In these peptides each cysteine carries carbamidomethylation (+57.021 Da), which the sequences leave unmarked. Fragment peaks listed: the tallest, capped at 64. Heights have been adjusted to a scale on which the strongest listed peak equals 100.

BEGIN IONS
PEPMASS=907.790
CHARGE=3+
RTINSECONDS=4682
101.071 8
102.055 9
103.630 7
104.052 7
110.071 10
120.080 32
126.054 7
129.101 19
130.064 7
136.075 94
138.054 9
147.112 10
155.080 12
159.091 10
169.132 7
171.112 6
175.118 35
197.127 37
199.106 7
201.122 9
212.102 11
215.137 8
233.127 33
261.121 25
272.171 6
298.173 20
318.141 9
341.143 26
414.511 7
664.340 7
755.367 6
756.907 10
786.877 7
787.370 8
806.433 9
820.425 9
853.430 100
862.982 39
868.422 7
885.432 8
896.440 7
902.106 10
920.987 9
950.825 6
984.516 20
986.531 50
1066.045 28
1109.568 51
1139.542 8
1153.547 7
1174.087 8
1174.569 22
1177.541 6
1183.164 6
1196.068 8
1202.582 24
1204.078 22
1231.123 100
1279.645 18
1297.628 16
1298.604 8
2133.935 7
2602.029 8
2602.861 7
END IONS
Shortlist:
1) YPGGESYQDLVQRLEPVIMELER	99%
Elemental formula: C120H189N31O39S
Intensity explained: 68%
Bond coverage: 12 of 22
Species: Homo sapiens
Order not fixed by the main ion series: Q8-D9, Q12-E15, P16-E22
Fragment matches: 101.071 = Q immonium | 102.055 = E immonium | 104.052 = M immonium | 136.075 = Y immonium | 155.080 = internal PG | 169.132 = internal PV-CO | 175.118 = y1 | 197.127 = internal PV | 212.102 = internal PGG | 233.127 = a2 | 261.121 = b2 | 318.141 = b3 | 341.143 = internal PGGE | 756.907 = y12²⁺ | 806.433 = y13²⁺ | 853.430 = y22³⁺ | 862.982 = y14²⁺ | 868.422 = b15²⁺ | 902.106 = precursor-NH3³⁺ | 984.516 = y16²⁺ | 986.531 = y8 | 1066.045 = y17²⁺ | 1109.568 = y18²⁺ | 1174.087 = y19²⁺ | 1202.582 = y20²⁺ | 1231.123 = y21²⁺ | 1279.645 = y22²⁺

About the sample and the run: The biological material was derived from Homo sapiens. Recorded for this sample: material: ejaculated spermatozoa. Proteins were proteolysed with trypsin. MS2 fragmentation method: HCD.